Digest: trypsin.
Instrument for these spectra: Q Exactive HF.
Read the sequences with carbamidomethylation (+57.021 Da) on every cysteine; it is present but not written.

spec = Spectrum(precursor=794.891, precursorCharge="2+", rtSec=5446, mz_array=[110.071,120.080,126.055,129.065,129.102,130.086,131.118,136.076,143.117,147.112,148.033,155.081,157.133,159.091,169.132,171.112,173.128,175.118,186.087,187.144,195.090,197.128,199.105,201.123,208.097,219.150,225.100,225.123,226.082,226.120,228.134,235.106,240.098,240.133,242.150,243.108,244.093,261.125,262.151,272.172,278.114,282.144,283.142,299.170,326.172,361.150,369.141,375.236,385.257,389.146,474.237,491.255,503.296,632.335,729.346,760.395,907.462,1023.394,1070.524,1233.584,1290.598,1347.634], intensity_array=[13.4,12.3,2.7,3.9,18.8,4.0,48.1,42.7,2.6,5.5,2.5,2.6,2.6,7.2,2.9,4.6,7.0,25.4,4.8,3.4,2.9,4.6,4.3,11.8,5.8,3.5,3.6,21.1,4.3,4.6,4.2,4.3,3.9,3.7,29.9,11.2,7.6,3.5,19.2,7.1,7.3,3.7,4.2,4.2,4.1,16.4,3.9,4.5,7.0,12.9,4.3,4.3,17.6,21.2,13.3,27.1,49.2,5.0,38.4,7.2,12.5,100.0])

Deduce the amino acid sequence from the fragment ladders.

With m/z 794.891 and charge 2+, the precursor has a neutral mass of 1587.767 Da.

Start at 19.018 (water plus a proton) and follow the y series from the C-terminus:
y1 175.118: +156.100 = R
y2 262.151: +87.033 = S
y3 375.236: +113.085 = L/I
y4 503.296: +128.060 = Q
y5 632.335: +129.039 = E
y6 760.395: +128.060 = Q
y7 907.462: +147.067 = F
y8 1070.524: +163.062 = Y
y9 1233.584: +163.060 = Y
y10 1290.598: +57.014 = G
y11 1347.634: +57.036 = G
Gap between the last y ion and the whole peptide (MH+): 241.14 = possibly L/I + Q

b series read N-terminus first; origin at a proton (1.007):
b2 242.150: +241.143 = possibly L/I + Q
b3 299.170: +57.020 = G

Result: [gap 241.143]GGYYFQEQLSR, incomplete where a mass is shown. Read L as L or I.

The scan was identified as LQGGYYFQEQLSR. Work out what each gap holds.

241.143 Da is LQ, whose residues add up to 241.143.
The whole peptide comes to 1587.768 Da, against 1587.767 measured.

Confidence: 0.99
Peak identities:
mz,ion
175.118,y1
262.151,y2
375.236,y3
503.296,y4
632.335,y5
760.395,y6
907.462,y7
1070.524,y8
1233.584,y9
1290.598,y10
1347.634,y11
242.150,b2
299.170,b3
729.346,y12-H2O++
225.123,b2-NH3
282.144,b3-NH3
173.128,internal LS-CO
186.087,internal QG
201.123,internal LS
243.108,internal QGG
278.114,internal GGY
120.080,imm. F
136.076,imm. Y